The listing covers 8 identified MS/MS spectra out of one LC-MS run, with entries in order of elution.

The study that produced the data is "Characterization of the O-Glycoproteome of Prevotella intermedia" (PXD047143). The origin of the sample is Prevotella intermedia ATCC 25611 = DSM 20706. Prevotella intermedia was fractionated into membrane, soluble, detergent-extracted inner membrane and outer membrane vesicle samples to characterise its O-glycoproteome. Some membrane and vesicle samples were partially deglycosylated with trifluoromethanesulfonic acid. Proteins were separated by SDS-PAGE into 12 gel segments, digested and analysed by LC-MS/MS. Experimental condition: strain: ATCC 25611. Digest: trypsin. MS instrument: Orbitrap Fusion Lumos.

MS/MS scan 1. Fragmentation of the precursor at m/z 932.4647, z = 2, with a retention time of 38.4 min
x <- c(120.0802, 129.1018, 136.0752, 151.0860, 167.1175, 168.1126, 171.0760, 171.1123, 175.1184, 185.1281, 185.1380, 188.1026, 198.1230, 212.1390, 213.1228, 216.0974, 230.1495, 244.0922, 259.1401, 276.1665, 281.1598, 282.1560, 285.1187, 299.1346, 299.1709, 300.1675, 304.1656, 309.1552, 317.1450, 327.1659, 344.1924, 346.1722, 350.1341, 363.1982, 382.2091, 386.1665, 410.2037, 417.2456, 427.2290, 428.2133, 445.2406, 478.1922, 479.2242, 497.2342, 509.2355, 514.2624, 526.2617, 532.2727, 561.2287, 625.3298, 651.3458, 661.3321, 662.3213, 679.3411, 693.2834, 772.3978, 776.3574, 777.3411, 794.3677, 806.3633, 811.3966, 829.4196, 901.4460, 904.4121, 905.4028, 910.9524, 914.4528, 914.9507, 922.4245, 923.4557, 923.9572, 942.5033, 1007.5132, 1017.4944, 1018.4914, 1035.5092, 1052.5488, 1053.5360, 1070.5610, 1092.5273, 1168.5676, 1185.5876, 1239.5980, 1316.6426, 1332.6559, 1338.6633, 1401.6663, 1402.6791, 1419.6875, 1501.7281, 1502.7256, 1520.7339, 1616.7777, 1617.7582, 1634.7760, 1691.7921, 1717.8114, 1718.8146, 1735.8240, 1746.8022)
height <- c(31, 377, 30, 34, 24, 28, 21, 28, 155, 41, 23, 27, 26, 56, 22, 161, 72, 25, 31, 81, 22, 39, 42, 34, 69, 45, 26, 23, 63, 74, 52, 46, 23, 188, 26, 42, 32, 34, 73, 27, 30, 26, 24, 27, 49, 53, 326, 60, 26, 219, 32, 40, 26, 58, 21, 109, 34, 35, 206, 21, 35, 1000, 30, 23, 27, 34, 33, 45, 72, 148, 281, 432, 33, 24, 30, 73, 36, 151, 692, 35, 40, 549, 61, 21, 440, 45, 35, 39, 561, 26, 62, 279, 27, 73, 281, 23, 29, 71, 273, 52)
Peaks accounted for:
- 829.4196: y7
- 1070.5610: y9
- 1419.6875: y12
- 1185.5876: y10
- 1332.6559: y11
- 942.5033: y8
- 526.2617: y4
- 923.9572: prec-NH3^2+
- 1634.7760: y14
- 1520.7339: y13
- 1735.8240: y15
- 625.3298: y5
- 794.3677: b7
- 363.1982: y3
- 216.0974: internal-TN
- 175.1184: y1
- 1053.5360: y9-NH3
- 923.4557: prec-H2O^2+
- 772.3978: y6
- 276.1665: y2
- 327.1659: b3-NH3
- 427.2290: b4-H2O
- 1035.5092: b9
- 1617.7582: y14-NH3
- 230.1495: b2
- 922.4245: b8
- 299.1709: internal-QIG
- 317.1450: internal-TNT
- 1502.7256: y13-H2O
- 1239.5980: b11
- 532.2727: b5
- 679.3411: b6
- 212.1390: b2-H2O
- 514.2624: b5-H2O
- 344.1924: b3
- 509.2355: y4-NH3
- 346.1722: y3-NH3
- 1338.6633: b12
- 1168.5676: y10-NH3
- 661.3321: b6-H2O
- 1402.6791: y12-H2O M+1
- 1052.5488: y9-H2O
- 1092.5273: b10
- 1401.6663: y12-H2O
- 777.3411: b7-NH3
- 776.3574: b7-H2O
- 417.2456: a4
- 299.1346: internal-TNT-H2O
- 1007.5132: a9
- 651.3458: a6
- 410.2037: internal-FVY
- 120.0802: Imm-F
- 259.1401: y2-NH3
- 136.0752: Imm-Y
- 1018.4914: b9-NH3
- 445.2406: b4
- 1717.8114: y15-H2O
- 171.1123: internal-IG
- 1616.7777: y14-H2O
- 188.1026: internal-TN-CO
- 428.2133: b4-NH3
- 905.4028: b8-NH3
- 478.1922: internal-SFDQ
- 304.1656: internal-GFV
- 1501.7281: b13
- 244.0922: internal-DQ
- 1017.4944: b9-H2O
- 904.4121: b8-H2O
- 350.1341: internal-SFD
- 213.1228: b2-NH3
Plausible peptides:
1) KTNTSFDQIGFVYSTR: confident
Calculated mass: 1862.9163 Da
Explained intensity: 87%
Cleavages seen: 15 of 15
Stretches of unproven order: none

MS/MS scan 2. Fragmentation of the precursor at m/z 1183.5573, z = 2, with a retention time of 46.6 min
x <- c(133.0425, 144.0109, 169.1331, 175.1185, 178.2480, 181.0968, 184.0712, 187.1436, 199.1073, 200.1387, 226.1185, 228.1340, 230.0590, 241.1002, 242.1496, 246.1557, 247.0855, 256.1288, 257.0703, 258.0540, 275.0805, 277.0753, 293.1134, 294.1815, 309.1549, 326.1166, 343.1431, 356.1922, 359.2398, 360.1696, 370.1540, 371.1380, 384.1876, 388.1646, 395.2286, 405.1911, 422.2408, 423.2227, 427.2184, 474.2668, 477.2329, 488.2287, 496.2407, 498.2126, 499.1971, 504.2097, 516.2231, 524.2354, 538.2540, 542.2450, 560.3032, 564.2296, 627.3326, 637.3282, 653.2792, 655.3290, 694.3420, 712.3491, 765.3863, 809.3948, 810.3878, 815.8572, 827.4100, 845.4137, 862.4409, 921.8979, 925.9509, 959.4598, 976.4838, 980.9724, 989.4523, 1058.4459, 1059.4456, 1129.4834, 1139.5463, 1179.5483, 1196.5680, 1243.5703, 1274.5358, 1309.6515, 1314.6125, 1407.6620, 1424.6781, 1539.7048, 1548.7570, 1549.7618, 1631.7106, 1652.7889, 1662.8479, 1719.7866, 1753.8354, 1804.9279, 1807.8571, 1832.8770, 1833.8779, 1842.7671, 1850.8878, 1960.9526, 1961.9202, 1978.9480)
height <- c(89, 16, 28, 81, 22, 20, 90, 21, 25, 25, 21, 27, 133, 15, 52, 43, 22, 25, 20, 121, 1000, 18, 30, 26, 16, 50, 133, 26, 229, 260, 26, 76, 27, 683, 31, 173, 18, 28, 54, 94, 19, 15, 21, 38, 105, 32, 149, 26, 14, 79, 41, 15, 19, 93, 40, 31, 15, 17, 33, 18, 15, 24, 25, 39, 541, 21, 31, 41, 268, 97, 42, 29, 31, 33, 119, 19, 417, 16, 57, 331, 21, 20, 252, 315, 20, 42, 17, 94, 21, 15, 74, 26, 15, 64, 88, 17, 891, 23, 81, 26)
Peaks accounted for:
- 275.0805: b2
- 1850.8878: y16
- 388.1646: b3
- 862.4409: y7
- 1196.5680: y10
- 1309.6515: y11
- 1539.7048: y13
- 976.4838: y8
- 360.1696: a3
- 1424.6781: y12
- 359.2398: y3
- 516.2231: b4
- 258.0540: b2-NH3
- 1139.5463: y9
- 499.1971: b4-NH3
- 980.9724: y17-H2O^2+
- 1652.7889: y14
- 474.2668: y4
- 637.3282: y5
- 133.0425: a1
- 1833.8779: y16-NH3
- 1961.9202: y17-NH3
- 175.1185: y1
- 542.2450: internal-PTIDD
- 371.1380: b3-NH3
- 1753.8354: y15
- 1832.8770: y16-H2O
- 427.2184: internal-PTID
- 242.1496: internal-IQ
- 246.1557: y2
- 959.4598: y8-NH3
- 845.4137: y7-NH3
- 498.2126: b4-H2O
- 765.3863: y6
- 504.2097: internal-PQYD
- 655.3290: y11^2+
- 925.9509: y16^2+
- 228.1340: internal-NI
- 356.1922: internal-NIQ
- 370.1540: b3-H2O
- 1978.9480: y17
- 200.1387: internal-NI-CO
- 827.4100: b7
- 199.1073: internal-PT
- 1960.9526: y17-H2O
- 247.0855: a2
- 226.1185: internal-QP
- 257.0703: b2-H2O
- 181.0968: internal-PT-H2O
- 1407.6620: y12-NH3
- 1179.5483: y10-NH3
- 809.3948: b7-H2O
- 488.2287: a4
- 810.3878: b7-NH3
Plausible peptides:
1) C[Carbamidomethyl]NIQPTIDDLGYNPQYDLAR: confident
Calculated mass: 2365.1009 Da
Explained intensity: 83%
Cleavages seen: 18 of 19
Stretches of unproven order: C1-N2

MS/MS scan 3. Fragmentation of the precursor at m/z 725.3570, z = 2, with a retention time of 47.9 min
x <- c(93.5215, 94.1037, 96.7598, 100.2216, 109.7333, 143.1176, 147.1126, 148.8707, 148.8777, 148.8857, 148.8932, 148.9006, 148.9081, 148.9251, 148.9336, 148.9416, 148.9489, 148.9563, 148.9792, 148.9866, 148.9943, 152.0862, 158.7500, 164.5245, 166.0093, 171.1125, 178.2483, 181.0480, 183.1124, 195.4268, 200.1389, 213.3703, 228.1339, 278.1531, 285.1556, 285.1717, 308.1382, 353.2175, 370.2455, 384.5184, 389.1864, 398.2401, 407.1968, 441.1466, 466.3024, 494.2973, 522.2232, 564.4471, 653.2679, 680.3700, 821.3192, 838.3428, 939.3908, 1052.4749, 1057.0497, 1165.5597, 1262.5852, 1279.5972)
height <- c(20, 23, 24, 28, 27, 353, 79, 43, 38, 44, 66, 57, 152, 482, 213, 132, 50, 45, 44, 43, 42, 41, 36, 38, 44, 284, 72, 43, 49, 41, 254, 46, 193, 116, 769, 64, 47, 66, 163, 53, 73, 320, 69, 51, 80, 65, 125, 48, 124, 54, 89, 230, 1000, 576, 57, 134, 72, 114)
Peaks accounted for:
- 939.3908: y8
- 285.1556: b3
- 1052.4749: y9
- 143.1176: a2
- 398.2401: b4
- 171.1125: b2
- 200.1389: internal-IN-CO
- 838.3428: y7
- 228.1339: internal-IN
- 370.2455: a4
- 1165.5597: y10
- 522.2232: y4
- 653.2679: y5
- 278.1531: y2
- 1279.5972: y11
- 821.3192: y7-NH3
- 147.1126: y1
- 389.1864: y3-H2O
- 1262.5852: y11-NH3
- 407.1968: y3
- 494.2973: b5-NH3
Plausible peptides:
1) GINLLTNAMDEMK: confident
Calculated mass: 1448.7003 Da
Explained intensity: 68%
Cleavages seen: 10 of 12
Stretches of unproven order: G1-I2, N7-A8

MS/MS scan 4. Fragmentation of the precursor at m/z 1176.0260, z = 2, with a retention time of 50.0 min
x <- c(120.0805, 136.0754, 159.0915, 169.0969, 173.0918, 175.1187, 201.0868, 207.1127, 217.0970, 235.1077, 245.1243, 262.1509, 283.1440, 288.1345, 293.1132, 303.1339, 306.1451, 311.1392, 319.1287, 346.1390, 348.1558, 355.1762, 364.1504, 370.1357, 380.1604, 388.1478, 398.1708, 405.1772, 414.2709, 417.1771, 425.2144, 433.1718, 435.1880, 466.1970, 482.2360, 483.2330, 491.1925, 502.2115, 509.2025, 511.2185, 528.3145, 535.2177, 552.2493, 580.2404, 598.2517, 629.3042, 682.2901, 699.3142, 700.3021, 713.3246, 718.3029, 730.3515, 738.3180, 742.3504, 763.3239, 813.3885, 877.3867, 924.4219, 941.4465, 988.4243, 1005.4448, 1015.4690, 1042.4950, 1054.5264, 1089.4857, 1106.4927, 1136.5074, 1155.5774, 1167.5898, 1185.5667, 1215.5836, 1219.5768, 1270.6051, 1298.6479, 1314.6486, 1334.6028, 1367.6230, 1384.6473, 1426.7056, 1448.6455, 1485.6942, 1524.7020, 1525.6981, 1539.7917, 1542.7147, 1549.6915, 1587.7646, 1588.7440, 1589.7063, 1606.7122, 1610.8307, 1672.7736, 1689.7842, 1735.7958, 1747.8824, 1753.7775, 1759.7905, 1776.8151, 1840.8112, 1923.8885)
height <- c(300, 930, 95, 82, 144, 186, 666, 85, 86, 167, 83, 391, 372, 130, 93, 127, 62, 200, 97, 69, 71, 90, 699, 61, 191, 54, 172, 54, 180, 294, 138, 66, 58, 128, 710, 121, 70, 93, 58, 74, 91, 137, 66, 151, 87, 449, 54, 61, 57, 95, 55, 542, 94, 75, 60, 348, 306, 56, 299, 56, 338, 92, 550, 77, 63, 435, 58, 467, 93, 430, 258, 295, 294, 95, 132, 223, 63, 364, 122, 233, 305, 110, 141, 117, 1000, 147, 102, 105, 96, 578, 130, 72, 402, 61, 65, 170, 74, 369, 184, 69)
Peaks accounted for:
- 1542.7147: y14-CH4SO
- 136.0754: Imm-Y
- 482.2360: y4
- 364.1504: b3
- 201.0868: b2
- 1606.7122: y14
- 1042.4950: y9-CH4SO
- 730.3515: y6
- 1155.5774: y10-CH4SO
- 629.3042: y5
- 1106.4927: y9
- 1689.7842: y15-CH4SO
- 262.1509: y2
- 283.1440: internal-YF-CO
- 1776.8151: y16-CH4SO
- 1384.6473: y12-CH4SO
- 813.3885: y7-CH4SO
- 1005.4448: y8
- 877.3867: y7
- 1485.6942: y13-CH4SO
- 120.0805: Imm-F
- 941.4465: y8-CH4SO
- 1219.5768: y10
- 1270.6051: y11-CH4SO
- 1448.6455: y12
- 1334.6028: y11
- 311.1392: internal-YF
- 380.1604: internal-YFS-H2O
- 175.1187: y1
- 1840.8112: y16
- 398.1708: internal-YFS
- 1753.7775: y15
- 235.1077: internal-FS
- 580.2404: b5-H2O
- 1549.6915: y13
- 173.0918: a2
- 425.2144: y3
- 288.1345: internal-FGT-H2O
- 713.3246: y6-NH3
- 293.1132: internal-EY
- 598.2517: b5
- 217.0970: internal-FS-H2O
- 207.1127: internal-FS-CO
- 245.1243: y2-NH3
- 511.2185: b4
- 1923.8885: y17-CH4SO
- 346.1390: b3-H2O
- 306.1451: internal-FGT
- 988.4243: y8-NH3
- 388.1478: internal-GTND
Plausible peptides:
1) AEYFSFGTNDLTQM[Oxidation]TFGYSR: probable
Calculated mass: 2350.0212 Da
Explained intensity: 74%
Cleavages seen: 18 of 19
Stretches of unproven order: A1-E2

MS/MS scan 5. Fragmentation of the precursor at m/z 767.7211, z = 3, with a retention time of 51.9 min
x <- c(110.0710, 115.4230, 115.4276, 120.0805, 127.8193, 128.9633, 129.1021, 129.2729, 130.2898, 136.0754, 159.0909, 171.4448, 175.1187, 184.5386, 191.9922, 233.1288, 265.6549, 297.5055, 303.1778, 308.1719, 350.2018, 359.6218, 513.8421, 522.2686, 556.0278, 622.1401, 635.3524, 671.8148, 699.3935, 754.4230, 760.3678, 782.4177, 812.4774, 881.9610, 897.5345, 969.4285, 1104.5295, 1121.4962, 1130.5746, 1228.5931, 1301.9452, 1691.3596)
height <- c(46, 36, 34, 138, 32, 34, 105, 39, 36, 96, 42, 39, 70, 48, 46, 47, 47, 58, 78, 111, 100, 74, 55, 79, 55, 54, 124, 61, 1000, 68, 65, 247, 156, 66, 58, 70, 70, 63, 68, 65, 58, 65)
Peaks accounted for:
- 699.3935: y5
- 782.4177: b7
- 812.4774: y6
- 120.0805: Imm-F
- 635.3524: b6
- 308.1719: b3
- 350.2018: y5^2+
- 136.0754: Imm-Y
- 522.2686: b5
- 303.1778: y2
- 175.1187: y1
- 1130.5746: y9
- 754.4230: a7
- 760.3678: y12^2+
- 1228.5931: b11
- 671.8148: b12^2+
- 110.0710: Imm-H
- 159.0909: Imm-W
Plausible peptides:
1) GLHVDIFPYEGNM[Oxidation]IPWLQR: confident
Calculated mass: 2300.1412 Da
Explained intensity: 67%
Cleavages seen: 11 of 18
Stretches of unproven order: G1-H3, V4-D5, P8-E10, P15-L17

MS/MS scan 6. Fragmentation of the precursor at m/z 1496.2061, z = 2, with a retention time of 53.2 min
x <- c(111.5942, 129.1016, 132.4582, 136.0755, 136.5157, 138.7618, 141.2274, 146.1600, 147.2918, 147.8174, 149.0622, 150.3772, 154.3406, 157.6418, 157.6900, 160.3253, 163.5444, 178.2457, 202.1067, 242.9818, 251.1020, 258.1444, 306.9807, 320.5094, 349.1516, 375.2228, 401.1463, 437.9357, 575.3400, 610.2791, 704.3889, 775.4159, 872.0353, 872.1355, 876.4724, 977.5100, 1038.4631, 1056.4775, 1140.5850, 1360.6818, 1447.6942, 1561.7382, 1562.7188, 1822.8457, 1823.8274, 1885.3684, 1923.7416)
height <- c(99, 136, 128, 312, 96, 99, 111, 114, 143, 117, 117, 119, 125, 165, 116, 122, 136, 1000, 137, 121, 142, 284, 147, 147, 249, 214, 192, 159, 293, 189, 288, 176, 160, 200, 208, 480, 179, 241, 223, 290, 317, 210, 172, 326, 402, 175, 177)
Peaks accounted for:
- 977.5100: y9
- 1822.8457: y17
- 1447.6942: y13
- 136.0755: Imm-Y
- 575.3400: y5
- 1360.6818: y12
- 704.3889: y6
- 258.1444: y2-H2O
- 349.1516: internal-YGQ
- 1056.4775: b10
- 1140.5850: y10
- 375.2228: y3
- 1561.7382: y14
- 876.4724: y8
- 1038.4631: b10-H2O
- 775.4159: y7
- 251.1020: internal-SY
- 129.1016: y1-H2O
Plausible peptides:
1) LSYGQVGGYMIGGFNSGYYTTAESIVEK: probable
Calculated mass: 2990.4008 Da
Explained intensity: 47%
Cleavages seen: 12 of 27
Stretches of unproven order: L1-M10, G12-F14, G17-Y18, S24-I25, V26-K28

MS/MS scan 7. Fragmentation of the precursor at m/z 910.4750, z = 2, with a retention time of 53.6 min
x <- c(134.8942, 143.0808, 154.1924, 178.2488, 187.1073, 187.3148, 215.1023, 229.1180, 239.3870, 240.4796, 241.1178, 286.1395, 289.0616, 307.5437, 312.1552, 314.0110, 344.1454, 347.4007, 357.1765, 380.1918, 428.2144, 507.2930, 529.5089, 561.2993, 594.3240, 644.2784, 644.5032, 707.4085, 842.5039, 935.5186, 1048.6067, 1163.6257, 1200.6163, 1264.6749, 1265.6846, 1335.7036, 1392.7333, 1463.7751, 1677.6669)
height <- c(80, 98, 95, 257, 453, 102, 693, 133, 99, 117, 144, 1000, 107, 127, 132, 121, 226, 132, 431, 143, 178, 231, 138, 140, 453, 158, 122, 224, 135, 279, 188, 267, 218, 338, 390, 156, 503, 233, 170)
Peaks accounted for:
- 286.1395: b3
- 215.1023: b2
- 1392.7333: y13
- 187.1073: a2
- 594.3240: y5
- 357.1765: b4
- 1265.6846: y11 M+1
- 1264.6749: y11
- 935.5186: y8
- 1163.6257: y10
- 1463.7751: y14
- 507.2930: y4
- 344.1454: internal-DLD
- 707.4085: y6
- 1048.6067: y9
- 428.2144: b5
- 1335.7036: y12
- 229.1180: internal-DL
- 143.0808: internal-AA
Plausible peptides:
1) DVAAAGATDLDIISFNVK: confident
Calculated mass: 1818.9363 Da
Explained intensity: 70%
Cleavages seen: 12 of 17
Stretches of unproven order: D1-V2, D11-I12, F15-K18

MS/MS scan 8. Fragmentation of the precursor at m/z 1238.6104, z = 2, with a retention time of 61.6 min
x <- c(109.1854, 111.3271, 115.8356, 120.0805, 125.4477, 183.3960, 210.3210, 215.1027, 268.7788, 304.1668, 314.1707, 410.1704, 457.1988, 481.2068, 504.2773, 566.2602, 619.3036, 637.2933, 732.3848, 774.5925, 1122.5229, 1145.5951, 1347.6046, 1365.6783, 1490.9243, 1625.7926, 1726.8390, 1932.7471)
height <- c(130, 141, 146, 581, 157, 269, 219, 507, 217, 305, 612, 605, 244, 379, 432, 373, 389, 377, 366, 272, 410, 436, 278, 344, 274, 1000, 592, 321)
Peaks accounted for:
- 1625.7926: y15
- 410.1704: internal-FFD
- 1726.8390: y16
- 120.0805: Imm-F
- 1145.5951: y11
- 504.2773: y5
- 619.3036: y6
- 481.2068: internal-FFDA
- 637.2933: b6
- 566.2602: b5
- 732.3848: y7
- 1365.6783: y13
- 304.1668: b3
Plausible peptides:
1) GVFFDAITPYGYGGWLLDGNVSK: probable
Calculated mass: 2475.2111 Da
Explained intensity: 60%
Cleavages seen: 10 of 22
Stretches of unproven order: G1-F3, F4-D5, P9-Y10, G11-Y12, G13-L16, G19-K23